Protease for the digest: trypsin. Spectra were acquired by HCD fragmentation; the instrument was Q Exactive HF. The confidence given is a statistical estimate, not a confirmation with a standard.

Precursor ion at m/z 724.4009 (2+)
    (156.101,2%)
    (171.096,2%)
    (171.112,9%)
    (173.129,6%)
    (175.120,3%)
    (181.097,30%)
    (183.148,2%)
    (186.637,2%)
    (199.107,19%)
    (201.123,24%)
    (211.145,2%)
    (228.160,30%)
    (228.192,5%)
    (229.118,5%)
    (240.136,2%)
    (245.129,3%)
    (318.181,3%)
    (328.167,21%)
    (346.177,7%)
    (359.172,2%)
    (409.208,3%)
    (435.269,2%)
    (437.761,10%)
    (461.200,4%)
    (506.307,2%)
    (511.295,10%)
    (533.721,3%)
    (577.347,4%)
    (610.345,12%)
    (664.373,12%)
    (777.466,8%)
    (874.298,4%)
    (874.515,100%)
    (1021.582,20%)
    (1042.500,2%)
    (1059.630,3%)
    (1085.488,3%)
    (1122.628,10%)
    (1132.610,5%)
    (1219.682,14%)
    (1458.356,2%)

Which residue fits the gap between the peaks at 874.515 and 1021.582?
The two peaks differ by 147.067; this matches phenylalanine (F), residue mass 147.068.

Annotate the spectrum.
- 175.120: y1 +R
- 435.269: y3 +FI
- 506.307: y4 +A
- 577.347: y5 +A
- 664.373: y6 +S
- 777.466: y7 +L
- 874.515: y8 +P
- 437.761: y8++
- 1021.582: y9 +F
- 511.295: y9++
- 1122.628: y10 +T
- 1219.682: y11 +P
- 610.345: y11++
- 229.118: b2 +DI
- 409.208: b4-H2O
- 201.123: a2
- 171.112: int PT-CO
- 181.097: int PT-H2O
- 183.148: int IP-CO
- 199.107: int PT
- 211.145: int IP
- 245.129: int FP
- 328.167: int PTF-H2O
- 346.177: int PTF

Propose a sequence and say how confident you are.
* DIPTFPLSAAFIR (confidence 99%)

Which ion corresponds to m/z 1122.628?
The peak at m/z 1122.628 is the ion y10, which here means the last 10 residues (TFPLSAAFIR), charge 1+.